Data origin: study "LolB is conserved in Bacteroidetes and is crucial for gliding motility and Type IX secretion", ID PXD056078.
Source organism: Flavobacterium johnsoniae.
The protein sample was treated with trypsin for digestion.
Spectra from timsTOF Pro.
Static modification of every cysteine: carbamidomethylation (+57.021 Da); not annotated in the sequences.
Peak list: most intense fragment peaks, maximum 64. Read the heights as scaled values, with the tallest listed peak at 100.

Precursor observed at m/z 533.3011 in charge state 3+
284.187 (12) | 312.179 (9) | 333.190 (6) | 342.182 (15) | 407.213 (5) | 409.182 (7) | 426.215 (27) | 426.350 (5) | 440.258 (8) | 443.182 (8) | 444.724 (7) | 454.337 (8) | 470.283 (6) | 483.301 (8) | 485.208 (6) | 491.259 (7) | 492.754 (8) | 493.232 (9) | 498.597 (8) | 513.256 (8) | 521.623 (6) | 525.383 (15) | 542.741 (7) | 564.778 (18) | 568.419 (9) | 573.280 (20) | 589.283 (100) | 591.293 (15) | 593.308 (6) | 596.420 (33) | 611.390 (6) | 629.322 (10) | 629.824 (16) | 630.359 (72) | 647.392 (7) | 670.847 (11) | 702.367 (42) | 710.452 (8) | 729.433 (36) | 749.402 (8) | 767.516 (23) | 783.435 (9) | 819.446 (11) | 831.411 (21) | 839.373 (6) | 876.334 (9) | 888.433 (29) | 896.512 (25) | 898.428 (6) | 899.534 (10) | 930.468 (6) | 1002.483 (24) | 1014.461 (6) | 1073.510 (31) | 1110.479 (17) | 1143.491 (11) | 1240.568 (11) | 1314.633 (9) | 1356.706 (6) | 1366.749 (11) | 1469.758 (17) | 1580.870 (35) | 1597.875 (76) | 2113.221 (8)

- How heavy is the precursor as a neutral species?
  1596.881 Da, calculated as (m/z − 1.00728) × 3.

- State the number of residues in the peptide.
  14 residues in total.

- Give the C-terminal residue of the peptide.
  R (arginine).

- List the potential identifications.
  1. KLVLAANGEIYNHR	confident

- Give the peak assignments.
  312.179 -> y2, 426.215 -> y3, 440.258 -> b9-NH3++, 444.724 -> y7++, 454.337 -> b4, 493.232 -> y8-NH3++, 525.383 -> b5, 568.419 -> a6, 589.283 -> y4, 596.420 -> b6, 629.322 -> y11++, 702.367 -> y5, 710.452 -> b7, 831.411 -> y6, 888.433 -> y7, 896.512 -> b9, 1002.483 -> y8, 1073.510 -> y9, 1356.706 -> y12, 1469.758 -> y13, 1597.875 -> prec

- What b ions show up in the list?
  b4, b5, b6, b7 and b9.

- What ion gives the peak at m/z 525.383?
  The peak at m/z 525.383 is assigned to b5, which represents the first 5 residues (KLVLA), charge 1+.